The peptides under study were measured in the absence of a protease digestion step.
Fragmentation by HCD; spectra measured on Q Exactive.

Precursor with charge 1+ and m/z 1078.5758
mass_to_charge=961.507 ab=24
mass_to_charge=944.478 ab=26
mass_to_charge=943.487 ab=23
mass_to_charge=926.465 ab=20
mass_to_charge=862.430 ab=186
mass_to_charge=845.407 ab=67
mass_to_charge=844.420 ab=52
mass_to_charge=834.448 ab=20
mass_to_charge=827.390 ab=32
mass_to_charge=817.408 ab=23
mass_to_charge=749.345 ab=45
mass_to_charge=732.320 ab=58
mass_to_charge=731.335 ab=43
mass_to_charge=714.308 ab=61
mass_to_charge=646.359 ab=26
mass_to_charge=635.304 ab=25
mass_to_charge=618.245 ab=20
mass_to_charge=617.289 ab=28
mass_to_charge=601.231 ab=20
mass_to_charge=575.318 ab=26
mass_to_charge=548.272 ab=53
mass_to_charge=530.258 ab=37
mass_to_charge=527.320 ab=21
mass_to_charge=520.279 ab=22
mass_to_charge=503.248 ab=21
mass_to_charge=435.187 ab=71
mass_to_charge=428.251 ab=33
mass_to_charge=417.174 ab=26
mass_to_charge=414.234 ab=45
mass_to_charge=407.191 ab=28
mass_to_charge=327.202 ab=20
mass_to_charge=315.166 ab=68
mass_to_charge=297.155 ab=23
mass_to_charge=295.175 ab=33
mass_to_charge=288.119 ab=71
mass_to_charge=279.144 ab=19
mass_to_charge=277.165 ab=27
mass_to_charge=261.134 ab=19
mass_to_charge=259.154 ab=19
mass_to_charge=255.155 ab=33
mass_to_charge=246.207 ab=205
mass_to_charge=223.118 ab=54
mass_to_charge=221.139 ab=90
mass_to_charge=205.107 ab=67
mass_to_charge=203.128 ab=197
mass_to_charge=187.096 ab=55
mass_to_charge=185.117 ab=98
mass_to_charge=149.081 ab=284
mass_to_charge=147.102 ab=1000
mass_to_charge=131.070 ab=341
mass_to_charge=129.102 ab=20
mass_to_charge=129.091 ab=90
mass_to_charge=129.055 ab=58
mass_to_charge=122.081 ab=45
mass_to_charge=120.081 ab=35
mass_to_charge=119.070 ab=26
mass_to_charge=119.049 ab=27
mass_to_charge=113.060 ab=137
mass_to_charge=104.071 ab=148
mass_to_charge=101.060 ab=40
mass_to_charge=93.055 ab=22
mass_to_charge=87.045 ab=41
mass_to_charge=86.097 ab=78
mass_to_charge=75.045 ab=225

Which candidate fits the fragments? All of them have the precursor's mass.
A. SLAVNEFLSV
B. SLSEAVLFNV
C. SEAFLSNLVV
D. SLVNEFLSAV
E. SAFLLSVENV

Candidate C.

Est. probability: 0.99
Annotation:
862.430: b8
86.097: L/I immonium
435.187: b4
288.119: b3
845.407: b8-NH3
732.320: b7-NH3
548.272: b5
844.420: b8-H2O
749.345: b7
731.335: b7-H2O
530.258: b5-H2O
120.081: F immonium
617.289: b6-H2O
407.191: a4
944.478: b9-NH3
635.304: b6
961.507: b9
943.487: b9-H2O
520.279: a5